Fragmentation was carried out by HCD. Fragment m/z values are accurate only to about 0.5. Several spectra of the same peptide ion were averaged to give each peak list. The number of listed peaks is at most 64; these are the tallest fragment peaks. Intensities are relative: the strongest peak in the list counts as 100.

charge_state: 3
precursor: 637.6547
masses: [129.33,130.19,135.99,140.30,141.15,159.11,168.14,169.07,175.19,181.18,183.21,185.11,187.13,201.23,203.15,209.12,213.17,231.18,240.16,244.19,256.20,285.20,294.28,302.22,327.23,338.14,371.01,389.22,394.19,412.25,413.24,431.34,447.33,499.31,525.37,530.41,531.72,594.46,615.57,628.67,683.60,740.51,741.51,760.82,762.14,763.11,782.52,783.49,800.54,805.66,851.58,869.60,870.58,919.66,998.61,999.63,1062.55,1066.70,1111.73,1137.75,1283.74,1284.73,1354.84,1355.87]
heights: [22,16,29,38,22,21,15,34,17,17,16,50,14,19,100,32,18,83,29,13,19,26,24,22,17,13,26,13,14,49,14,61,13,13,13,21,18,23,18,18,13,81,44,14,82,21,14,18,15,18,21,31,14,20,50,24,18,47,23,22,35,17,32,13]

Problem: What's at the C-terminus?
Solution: K = lysine.

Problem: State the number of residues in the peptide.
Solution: Number of residues: 18.

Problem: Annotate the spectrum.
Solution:
| m/z | ion |
|---|---|
| 203.15 | a2 |
| 231.18 | b2 |
| 762.14 | y14²⁺ |
| 740.51 | y6 |
| 431.34 | y3 |
| 998.61 | y8 |
| 741.51 | y6 isotope |
| 1283.74 | y11 |
| 1354.84 | y12 |
| 869.60 | y7 |
| 371.01 | y6²⁺ |
| 999.63 | y8 isotope |
| 294.28 | y2 |
| 1111.73 | y9 |
| 302.22 | b3 |
| 851.58 | y7-H2O |
| 530.41 | y4 |
| 213.17 | b2-H2O |
| 805.66 | y15²⁺ |
| 1284.73 | y11 isotope |
| 800.54 | b16-H2O²⁺ or b9 |
| 870.58 | y7 isotope |
| 389.22 | b4 |
| 1355.87 | y12 isotope |

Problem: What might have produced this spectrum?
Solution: TEASPAAGDIEEPLVHFK (0.99)

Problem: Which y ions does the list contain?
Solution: y2, y3, y4, y6, y7, y8, y9, y11, y12, y14 and y15.

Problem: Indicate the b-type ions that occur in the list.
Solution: b2, b3 and b4.

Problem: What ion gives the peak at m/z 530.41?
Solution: That peak, m/z 530.41, is y4: the last 4 residues (VHFK), charge 1+.